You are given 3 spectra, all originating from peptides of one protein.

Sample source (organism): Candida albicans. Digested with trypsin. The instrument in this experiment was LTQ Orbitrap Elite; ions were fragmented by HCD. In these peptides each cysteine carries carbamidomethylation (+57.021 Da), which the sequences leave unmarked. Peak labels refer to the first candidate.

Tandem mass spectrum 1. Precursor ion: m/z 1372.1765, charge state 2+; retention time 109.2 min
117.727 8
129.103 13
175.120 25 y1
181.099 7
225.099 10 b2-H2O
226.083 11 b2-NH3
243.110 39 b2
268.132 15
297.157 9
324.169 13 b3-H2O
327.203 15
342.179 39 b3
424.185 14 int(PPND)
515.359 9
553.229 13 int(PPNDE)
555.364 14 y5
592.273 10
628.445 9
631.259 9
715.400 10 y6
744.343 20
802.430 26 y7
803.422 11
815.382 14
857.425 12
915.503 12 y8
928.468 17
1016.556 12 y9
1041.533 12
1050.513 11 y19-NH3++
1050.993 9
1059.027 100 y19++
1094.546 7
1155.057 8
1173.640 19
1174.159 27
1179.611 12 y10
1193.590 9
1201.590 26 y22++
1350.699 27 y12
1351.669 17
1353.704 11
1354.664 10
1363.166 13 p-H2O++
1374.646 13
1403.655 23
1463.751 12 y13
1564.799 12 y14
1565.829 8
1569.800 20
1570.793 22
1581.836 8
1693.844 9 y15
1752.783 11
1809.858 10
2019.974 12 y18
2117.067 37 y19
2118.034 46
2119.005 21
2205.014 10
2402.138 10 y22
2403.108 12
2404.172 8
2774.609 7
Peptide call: QNVPTSPPNDETLGNYTISCGPILR, near certain

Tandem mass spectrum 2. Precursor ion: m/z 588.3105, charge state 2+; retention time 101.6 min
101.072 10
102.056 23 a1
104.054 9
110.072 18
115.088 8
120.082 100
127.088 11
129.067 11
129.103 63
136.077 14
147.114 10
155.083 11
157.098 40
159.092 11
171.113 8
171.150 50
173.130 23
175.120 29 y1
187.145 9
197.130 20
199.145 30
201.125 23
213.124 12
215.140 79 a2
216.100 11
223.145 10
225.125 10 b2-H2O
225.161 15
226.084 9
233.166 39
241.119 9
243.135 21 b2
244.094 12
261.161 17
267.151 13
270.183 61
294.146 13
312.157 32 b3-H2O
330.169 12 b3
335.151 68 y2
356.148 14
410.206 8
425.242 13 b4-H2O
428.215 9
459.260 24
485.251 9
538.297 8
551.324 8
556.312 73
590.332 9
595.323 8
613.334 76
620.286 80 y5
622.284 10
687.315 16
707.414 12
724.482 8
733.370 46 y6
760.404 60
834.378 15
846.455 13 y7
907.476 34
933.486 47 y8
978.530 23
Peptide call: EISLLGLDCR, near certain
Probably mixed in: GVLFFGPPGTGK (2+), giving y1 147.114, b2 157.098, b3 270.183, y5 459.260, y6 556.312, y7 613.334, y8 760.404, y9 907.476

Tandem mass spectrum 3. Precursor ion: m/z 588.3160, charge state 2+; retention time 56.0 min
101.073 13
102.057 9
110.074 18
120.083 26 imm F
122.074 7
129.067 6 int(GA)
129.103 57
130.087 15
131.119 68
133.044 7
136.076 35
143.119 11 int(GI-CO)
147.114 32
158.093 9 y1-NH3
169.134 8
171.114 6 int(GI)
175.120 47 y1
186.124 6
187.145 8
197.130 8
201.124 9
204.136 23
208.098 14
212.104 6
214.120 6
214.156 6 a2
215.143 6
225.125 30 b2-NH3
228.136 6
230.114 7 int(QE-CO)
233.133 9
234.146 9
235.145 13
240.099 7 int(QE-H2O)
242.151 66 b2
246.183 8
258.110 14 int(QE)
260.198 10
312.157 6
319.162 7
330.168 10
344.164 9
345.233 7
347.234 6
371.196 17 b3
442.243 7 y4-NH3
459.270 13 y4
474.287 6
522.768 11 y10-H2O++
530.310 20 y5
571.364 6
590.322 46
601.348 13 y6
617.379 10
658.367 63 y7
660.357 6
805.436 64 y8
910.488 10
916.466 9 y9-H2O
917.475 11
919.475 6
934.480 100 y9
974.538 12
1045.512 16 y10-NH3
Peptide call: LQEFGAANGIR, near certain

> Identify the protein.
PhoD-like phosphatase domain-containing protein (CAALFM_C504950CA, A0A1D8PP33).

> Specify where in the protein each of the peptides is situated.
QNVPTSPPNDETLGNYTISCGPILR (34-58), EISLLGLDCR (376-385), LQEFGAANGIR (498-508).

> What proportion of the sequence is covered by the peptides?
They account for 46 of the protein's 735 residues (6%).